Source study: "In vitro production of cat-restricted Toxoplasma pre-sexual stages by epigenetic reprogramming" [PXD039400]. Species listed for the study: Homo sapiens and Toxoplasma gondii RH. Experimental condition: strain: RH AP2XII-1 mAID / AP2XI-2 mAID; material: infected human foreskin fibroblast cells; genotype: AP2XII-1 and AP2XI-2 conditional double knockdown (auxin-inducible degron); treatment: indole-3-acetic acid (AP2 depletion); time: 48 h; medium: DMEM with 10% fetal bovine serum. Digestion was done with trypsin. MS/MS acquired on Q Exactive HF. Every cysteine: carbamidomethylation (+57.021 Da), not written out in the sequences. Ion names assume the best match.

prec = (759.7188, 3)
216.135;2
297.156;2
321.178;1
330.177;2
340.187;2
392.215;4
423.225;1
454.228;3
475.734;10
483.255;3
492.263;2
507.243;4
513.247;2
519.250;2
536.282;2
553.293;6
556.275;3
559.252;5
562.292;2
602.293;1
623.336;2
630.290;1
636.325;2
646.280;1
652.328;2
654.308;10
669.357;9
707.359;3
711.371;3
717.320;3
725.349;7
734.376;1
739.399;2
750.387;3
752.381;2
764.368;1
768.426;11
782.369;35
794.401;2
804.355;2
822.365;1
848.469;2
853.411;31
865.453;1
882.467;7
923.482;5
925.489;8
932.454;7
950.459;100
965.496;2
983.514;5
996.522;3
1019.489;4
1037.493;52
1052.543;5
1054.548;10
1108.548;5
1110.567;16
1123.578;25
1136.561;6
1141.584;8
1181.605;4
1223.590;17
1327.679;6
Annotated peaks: 950.459 y10 | 1037.493 y11 | 782.369 y8 | 853.411 y9 | 1123.578 b11-H2O | 1223.590 y13 | 768.426 b7 | 1054.548 b10 | 475.734 y10^2+ | 654.308 y6 | 669.357 b6 | 1141.584 b11 | 882.467 b8 | 725.349 y7 | 932.454 y10-H2O | 1136.561 y12 | 1327.679 b13 | 559.252 PAGAFD internal | 983.514 b9 | 507.243 y5 | 392.215 y4 | 1019.489 y11-H2O | 483.255 b9-H2O^2+ | 556.275 b5 | 454.228 NPEI internal | 519.250 y11^2+ | 965.496 b9-H2O | 330.177 b3 | 492.263 b9^2+ | 562.292 b11-H2O^2+ | 216.135 b2 | 297.156 PAGA internal | 340.187 PEI internal | 652.328 b6-NH3 | 321.178 y3 | 865.453 b8-NH3 | 764.368 y8-H2O
Proposed peptide: SKNPEIVNTASVSPAGAFDASSK
Match probability: 99%
Mods: none
Calculated mass: 2276.1285 Da
Precursor mass error: +2.7 ppm
Organism: Toxoplasma gondii
Residues the ladder does not order: S1-K2, P4-E5, S21-K23